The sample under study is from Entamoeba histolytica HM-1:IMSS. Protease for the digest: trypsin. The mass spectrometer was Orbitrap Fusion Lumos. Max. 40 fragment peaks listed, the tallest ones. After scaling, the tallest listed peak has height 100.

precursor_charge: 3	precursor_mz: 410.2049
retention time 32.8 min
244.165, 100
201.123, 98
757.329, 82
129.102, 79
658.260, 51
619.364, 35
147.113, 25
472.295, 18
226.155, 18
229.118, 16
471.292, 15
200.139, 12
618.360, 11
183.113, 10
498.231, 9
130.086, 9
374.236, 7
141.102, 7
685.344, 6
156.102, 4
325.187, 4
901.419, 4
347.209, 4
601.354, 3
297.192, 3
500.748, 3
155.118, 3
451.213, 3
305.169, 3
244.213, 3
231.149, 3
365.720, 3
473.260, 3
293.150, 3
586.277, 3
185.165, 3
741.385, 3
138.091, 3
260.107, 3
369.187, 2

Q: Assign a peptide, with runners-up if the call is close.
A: DLVC[Carbamidomethyl]ERPDPK
ID confidence: 99%
Other contenders: none

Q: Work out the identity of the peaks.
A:
129.102,y1-H2O+
130.086,y1-NH3+
147.113,y1+
201.123,a2+
226.155,y2-H2O+
229.118,b2+
244.165,y2+
369.187,RPD internal
451.213,y7++
498.231,ERPD internal
500.748,y8++
741.385,y6+
901.419,y7+

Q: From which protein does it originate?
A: Actinin-like protein, putative (EHI_164440, C4M1S6), residues 127 to 136 (shared; other genes: 1).

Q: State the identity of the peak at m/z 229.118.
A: The ion b2+ gives the peak at m/z 229.118; it corresponds to the first 2 residues (DL), charge 1+.

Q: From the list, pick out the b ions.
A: b2.

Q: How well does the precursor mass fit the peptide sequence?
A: Taking 410.2045 as the calculated m/z, the error equals +0.9 ppm.